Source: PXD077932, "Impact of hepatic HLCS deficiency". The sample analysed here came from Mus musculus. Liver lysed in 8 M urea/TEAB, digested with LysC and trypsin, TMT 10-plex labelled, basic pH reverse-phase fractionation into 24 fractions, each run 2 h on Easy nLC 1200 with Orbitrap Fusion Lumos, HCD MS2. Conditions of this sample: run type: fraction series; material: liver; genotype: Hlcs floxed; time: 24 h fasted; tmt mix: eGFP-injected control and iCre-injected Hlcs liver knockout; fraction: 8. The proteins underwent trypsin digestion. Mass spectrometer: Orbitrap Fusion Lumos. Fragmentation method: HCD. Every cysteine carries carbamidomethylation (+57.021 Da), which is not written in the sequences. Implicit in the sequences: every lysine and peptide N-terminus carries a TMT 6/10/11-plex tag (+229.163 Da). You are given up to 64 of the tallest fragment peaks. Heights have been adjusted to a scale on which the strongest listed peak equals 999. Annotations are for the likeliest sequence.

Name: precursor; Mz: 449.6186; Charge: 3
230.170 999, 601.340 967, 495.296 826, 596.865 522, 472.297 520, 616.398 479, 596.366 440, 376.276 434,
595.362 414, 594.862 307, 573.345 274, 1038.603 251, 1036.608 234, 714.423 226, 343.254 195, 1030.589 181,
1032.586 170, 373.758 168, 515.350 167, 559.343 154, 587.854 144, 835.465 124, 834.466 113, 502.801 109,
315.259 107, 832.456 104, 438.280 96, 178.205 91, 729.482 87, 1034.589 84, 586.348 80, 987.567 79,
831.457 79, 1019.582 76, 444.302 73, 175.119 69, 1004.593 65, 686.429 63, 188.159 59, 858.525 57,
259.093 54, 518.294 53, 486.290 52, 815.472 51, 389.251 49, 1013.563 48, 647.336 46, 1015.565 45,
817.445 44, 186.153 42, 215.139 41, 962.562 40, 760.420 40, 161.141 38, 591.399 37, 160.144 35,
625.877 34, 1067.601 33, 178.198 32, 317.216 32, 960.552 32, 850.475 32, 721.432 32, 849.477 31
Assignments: whole tag at 230.170, a1 at 315.259, y3^2+ at 317.216, b1 at 343.254, y4^2+ at 373.758, y1 at 376.276, y5^2+ at 438.280, a2 at 444.302, b2 at 472.297, b6^2+ at 486.290, y6^2+ at 502.801, y2-NH3 at 515.350, a3 at 573.345, b3 at 601.340, y3-NH3 at 616.398, a4 at 686.429, b4 at 714.423, y4-NH3 at 729.482, b5 at 815.472, y5-NH3 at 858.525, y6-NH3 at 987.567, y6 at 1004.593
First choice: IEEITRK
Match confidence: almost certain, 99%
Mods: only the fixed ones; Elemental formula: C54[13C]8H109N13[15N]2O17; Error: +0.4 ppm; Explained intensity: 50%; Residues whose order the peaks leave open: none